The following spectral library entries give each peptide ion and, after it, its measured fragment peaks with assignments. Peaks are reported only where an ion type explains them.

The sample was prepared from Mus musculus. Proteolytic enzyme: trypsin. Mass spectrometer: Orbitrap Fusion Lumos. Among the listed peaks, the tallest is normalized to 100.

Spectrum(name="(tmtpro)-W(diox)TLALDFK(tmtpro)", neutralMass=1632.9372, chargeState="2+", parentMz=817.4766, peaks=[
    (120.08,27.3,"Imm-F"),
    (305.21,41.7,"intact tag"),
    (451.32,75.5,"y(1)"),
    (523.28,30.3,"b(1)"),
    (598.39,100.0,"y(2)"),
    (624.33,28.9,"b(2)"),
    (713.42,23.4,"y(3)"),
    (737.41,60.2,"b(3)"),
    (808.45,85.0,"b(4)"),
    (897.53,22.6,"y(5)"),
    (921.54,33.2,"b(5)"),
    (1036.56,73.4,"b(6)")
])
Assignment confidence: fairly confident

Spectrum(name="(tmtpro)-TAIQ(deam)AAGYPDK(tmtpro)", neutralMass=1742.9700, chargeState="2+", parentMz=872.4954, peaks=[
    (136.08,5.7,"Imm-Y"),
    (305.21,35.4,"intact tag"),
    (378.27,6.2,"a(1)"),
    (406.26,36.6,"b(1)"),
    (449.30,5.5,"a(2)"),
    (451.32,69.7,"y(1)"),
    (477.30,46.5,"b(2)"),
    (562.39,10.8,"a(3)"),
    (566.35,9.6,"y(2)"),
    (590.38,42.5,"b(3)"),
    (663.40,100.0,"y(3)"),
    (691.43,7.7,"a(4)"),
    (719.43,39.3,"b(4)"),
    (790.47,34.8,"b(5)"),
    (826.46,16.7,"y(4)"),
    (861.51,28.8,"b(6)"),
    (863.99,6.6,"prec-NH3^2"),
    (883.48,32.6,"y(5)"),
    (918.53,44.2,"b(7)"),
    (954.52,20.0,"y(6)"),
    (1025.56,14.3,"y(7)"),
    (1053.59,18.8,"a(8)"),
    (1081.59,34.1,"b(8)"),
    (1154.61,15.6,"y(8)"),
    (1267.68,6.8,"y(9)"),
    (1293.67,11.4,"b(10)"),
    (1338.73,6.8,"y(10)")
])
Assignment confidence: confident